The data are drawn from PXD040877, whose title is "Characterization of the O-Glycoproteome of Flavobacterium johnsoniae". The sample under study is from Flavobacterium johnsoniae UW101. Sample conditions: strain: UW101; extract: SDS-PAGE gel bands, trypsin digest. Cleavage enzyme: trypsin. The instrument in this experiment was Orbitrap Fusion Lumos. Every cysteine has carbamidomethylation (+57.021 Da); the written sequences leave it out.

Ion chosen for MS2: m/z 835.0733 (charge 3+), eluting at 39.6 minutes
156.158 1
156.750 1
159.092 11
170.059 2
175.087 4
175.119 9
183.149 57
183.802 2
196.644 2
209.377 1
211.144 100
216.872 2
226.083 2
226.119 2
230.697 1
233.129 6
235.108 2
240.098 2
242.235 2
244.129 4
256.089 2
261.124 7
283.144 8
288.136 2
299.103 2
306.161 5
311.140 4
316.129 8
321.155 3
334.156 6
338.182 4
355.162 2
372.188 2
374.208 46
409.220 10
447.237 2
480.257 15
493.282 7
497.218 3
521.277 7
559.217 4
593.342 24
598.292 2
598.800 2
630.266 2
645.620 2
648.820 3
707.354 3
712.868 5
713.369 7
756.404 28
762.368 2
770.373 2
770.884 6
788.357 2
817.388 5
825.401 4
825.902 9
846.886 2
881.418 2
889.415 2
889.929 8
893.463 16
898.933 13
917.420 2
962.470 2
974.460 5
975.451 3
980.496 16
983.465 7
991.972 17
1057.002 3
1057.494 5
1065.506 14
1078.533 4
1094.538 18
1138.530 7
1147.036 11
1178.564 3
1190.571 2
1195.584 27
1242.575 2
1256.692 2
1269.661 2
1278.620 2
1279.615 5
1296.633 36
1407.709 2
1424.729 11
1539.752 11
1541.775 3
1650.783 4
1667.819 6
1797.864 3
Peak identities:
immonium W: 159.092
y1: 175.119
a2: 183.149
b2: 211.144
internal AY: 235.108
internal DK: 244.129
internal YF-CO: 283.144
internal WE-CO: 288.136
internal FW-CO: 306.161
internal YF: 311.140
internal WE: 316.129
y2-NH3: 321.155
internal FW: 334.156
y2: 338.182
internal QDK: 372.188
b3: 374.208
y3: 409.220
y7(2+): 447.237
y4: 480.257
a4: 493.282
internal YFW: 497.218
b4: 521.277
internal WEQD: 559.217
y5: 593.342
y10(2+): 598.292
y11(2+): 648.820
b5: 707.354
y12(2+): 712.868
y12(2+) M+1: 713.369
y6: 756.404
b12(2+): 762.368
y14-H2O(2+): 825.401
y14-NH3(2+): 825.902
y15-H2O(2+): 889.929
y7: 893.463
y15(2+): 898.933
y8: 980.496
y16-NH3(2+): 983.465
y16(2+): 991.972
y17-NH3(2+): 1057.002
y17(2+): 1065.506
y9: 1094.538
y18-NH3(2+): 1138.530
y18(2+): 1147.036
y10-NH3: 1178.564
y10: 1195.584
y11-H2O: 1278.620
y11-NH3: 1279.615
y11: 1296.633
y12-NH3: 1407.709
y12: 1424.729
y13: 1539.752
y14-NH3: 1650.783
y14: 1667.819
Shortlist:
1. [Delta:H(2)C(2)]-IAYFWEQDKTTNSHYLAAYR - 90%
Modified residues: an acetaldehyde adduct on the N-terminus | Theoretical neutral mass: 2502.1968 Da | Protein match: Secretion system C-terminal sorting domain-containing protein (Fjoh_3296, A5FEQ3) | Position in protein: 247-266 | Neutral mass: 2502.198 Da | Order not shown by the fragments: I1-A2